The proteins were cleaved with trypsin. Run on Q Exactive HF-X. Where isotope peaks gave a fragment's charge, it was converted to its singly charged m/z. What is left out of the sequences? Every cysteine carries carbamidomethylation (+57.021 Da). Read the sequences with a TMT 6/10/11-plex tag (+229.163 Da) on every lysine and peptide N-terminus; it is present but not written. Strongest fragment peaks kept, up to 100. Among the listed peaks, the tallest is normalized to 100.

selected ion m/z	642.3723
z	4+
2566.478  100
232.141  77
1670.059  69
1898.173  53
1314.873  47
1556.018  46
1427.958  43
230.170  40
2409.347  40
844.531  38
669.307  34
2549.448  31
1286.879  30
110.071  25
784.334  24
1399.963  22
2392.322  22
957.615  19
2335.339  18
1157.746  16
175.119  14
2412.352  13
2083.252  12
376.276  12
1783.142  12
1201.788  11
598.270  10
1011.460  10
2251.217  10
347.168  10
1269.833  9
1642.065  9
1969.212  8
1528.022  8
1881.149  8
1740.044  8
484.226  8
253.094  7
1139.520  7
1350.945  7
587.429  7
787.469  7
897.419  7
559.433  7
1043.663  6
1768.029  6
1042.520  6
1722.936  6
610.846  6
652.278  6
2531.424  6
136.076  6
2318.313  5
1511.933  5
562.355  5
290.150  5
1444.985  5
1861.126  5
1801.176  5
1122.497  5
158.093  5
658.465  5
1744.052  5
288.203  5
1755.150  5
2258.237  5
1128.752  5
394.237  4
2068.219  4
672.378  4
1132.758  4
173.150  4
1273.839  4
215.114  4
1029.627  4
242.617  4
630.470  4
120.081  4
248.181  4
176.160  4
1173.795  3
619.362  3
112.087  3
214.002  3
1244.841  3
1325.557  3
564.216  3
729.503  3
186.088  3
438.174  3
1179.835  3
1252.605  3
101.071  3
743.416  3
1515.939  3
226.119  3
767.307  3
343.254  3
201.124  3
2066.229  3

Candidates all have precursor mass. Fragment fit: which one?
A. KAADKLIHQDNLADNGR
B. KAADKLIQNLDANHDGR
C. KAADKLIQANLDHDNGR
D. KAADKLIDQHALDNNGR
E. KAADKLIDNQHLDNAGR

KAADKLIQNLDANHDGR, labeled B. Looking at matched b and y ions, we get 14 for A, 27 for B, 18 for C, 14 for D and 14 for E.

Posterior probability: 0.99
Ions assigned: 101.071: imm(Q); 110.071: imm(H); 112.087: imm(R-NH3); 158.093: y1-NH3; 175.119: y1; 186.088: AN internal; 215.114: y2-NH3; 230.170: whole tag; 232.141: y2; 242.617: y4 2+; 253.094: HD internal; 347.168: y3; 438.174: DANH internal; 484.226: y4; 559.433: a1; 587.429: b1; 598.270: y5; 630.470: a2; 652.278: y6-NH3; 658.465: b2; 669.307: y6; 729.503: b3; 767.307: y7-NH3; 784.334: y7; 844.531: b4; 897.419: y8; 1011.460: y9; 1122.497: y10-NH3; 1139.520: y10; 1173.795: a5; 1201.788: b5; 1252.605: y11; 1286.879: a6; 1314.873: b6; 1399.963: a7; 1427.958: b7; 1528.022: a8; 1556.018: b8; 1642.065: a9; 1670.059: b9; 1722.936: y13; 1755.150: a10; 1783.142: b10; 1881.149: b11-NH3; 1898.173: b11; 1969.212: b12; 2066.229: b13-NH3; 2083.252: b13; 2318.313: b15-NH3; 2335.339: b15; 2566.478: precursor